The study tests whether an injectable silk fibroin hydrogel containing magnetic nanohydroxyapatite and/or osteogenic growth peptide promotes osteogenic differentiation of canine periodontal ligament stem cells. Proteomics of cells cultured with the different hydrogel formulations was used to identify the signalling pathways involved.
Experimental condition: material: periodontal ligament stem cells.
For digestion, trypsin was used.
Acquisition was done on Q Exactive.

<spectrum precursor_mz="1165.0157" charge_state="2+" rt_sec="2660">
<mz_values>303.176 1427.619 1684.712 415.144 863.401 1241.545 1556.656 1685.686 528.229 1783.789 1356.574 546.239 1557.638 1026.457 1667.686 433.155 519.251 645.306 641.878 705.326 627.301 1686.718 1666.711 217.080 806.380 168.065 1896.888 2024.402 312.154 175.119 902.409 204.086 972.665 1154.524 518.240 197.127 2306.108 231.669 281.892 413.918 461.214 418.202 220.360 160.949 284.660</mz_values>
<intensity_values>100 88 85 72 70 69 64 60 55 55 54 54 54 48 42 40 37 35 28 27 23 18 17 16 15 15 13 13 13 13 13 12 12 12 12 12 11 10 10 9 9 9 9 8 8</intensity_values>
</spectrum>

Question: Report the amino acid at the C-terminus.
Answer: Arginine, symbol R.

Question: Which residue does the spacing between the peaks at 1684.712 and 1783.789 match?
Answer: Observed 99.077, residue mass 99.068, matched to valine (V).

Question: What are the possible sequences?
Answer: DTDTLVQEADSQYGTWTDQR
Probability correct: 99%

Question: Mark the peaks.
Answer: y1+ at 175.119, b2+ at 217.080, y2+ at 303.176, b4-H2O+ at 415.144, y3+ at 418.202, b4+ at 433.155, a5+ at 518.240, y4+ at 519.251, b5-H2O+ at 528.229, b5+ at 546.239, b6-H2O+ at 627.301, b6+ at 645.306, y5+ at 705.326, y6+ at 806.380, y7+ at 863.401, b8+ at 902.409, y8+ at 1026.457, y9+ at 1154.524, y10+ at 1241.545, y11+ at 1356.574, y12+ at 1427.619, y13+ at 1556.656, y14-H2O+ at 1666.711, y14-NH3+ at 1667.686, y14+ at 1684.712, y15+ at 1783.789, y16+ at 1896.888